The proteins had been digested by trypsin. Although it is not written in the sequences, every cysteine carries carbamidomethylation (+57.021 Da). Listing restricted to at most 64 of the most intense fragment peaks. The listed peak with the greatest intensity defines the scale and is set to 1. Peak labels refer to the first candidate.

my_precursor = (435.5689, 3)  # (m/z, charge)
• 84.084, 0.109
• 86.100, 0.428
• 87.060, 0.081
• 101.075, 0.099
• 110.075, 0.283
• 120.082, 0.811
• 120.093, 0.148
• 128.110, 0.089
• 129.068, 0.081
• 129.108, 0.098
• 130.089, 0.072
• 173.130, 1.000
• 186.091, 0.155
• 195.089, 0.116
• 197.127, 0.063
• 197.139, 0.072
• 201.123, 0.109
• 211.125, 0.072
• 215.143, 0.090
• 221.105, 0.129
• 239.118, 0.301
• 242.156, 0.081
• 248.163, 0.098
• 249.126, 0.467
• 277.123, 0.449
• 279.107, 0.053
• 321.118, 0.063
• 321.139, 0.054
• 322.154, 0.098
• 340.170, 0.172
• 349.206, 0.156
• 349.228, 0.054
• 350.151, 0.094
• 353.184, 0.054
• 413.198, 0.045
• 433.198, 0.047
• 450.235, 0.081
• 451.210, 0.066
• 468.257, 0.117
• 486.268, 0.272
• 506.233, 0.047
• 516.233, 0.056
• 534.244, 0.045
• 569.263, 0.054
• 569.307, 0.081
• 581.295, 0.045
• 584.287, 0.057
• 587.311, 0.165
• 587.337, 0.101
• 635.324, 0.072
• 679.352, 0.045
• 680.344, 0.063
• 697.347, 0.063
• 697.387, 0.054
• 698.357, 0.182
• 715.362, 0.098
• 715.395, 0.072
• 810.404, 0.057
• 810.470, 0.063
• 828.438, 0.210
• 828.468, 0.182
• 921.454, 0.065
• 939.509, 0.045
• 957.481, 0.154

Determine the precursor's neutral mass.
1303.685 Da. Working: subtract the proton mass 1.00728 from the m/z, then multiply by 3.

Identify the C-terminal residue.
K, that is, lysine.

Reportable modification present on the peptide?
None to report.

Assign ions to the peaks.
y2 +TK (248.16) | y3 +T (349.21) | y4 +H (486.27) | y5 +T (587.31) | y6 +Q (715.36) | y7 +I (828.47) | b2 +SL (201.12) | y4-H2O (468.26) | y5-H2O (569.31) | y6-NH3 (698.36) | a2 (173.13) | F immonium (120.08)

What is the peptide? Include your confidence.
1. SLFEIQTHTTK: very strong, 99%

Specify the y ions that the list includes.
y2, y3, y4, y5, y6 and y7.

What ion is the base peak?
m/z 173.130 = a2; the first 2 residues (SL), charge 1+, minus CO.

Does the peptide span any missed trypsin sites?
No, none.

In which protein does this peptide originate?
Tellurite resistance TerB family protein (F7209_02145, A0ABD6HHS7, Helicobacter pylori), residues 196 to 206; the same sequence is also encoded elsewhere (other genes: 14).